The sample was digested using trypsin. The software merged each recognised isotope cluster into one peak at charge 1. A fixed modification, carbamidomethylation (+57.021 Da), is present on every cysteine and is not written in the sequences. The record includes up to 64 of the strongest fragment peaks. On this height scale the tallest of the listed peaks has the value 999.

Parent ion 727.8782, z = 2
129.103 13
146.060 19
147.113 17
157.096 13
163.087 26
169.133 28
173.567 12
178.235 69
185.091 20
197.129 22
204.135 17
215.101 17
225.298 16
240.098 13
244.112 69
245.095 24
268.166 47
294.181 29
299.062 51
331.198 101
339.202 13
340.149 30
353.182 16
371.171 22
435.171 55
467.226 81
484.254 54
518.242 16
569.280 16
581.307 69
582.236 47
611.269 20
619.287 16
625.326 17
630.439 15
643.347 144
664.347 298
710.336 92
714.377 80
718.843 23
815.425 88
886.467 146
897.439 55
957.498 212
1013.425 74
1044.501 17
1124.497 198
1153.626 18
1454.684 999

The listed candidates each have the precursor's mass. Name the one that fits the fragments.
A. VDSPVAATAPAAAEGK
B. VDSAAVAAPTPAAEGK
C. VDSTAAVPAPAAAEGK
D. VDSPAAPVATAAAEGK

A, which is VDSPVAATAPAAAEGK. For the b and y ions, the match counts are 9 for A, 4 for B, 6 for C and 4 for D.

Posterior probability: 99%
Interpreted peaks:
m/z 129.103: y1-H2O
m/z 147.113: y1
m/z 204.135: y2
m/z 215.101: b2
m/z 268.166: int. PVA
m/z 339.202: int. PVAA
m/z 625.326: y7-H2O
m/z 643.347: y7
m/z 714.377: y8
m/z 815.425: y9
m/z 886.467: y10
m/z 957.498: y11
m/z 1153.626: y13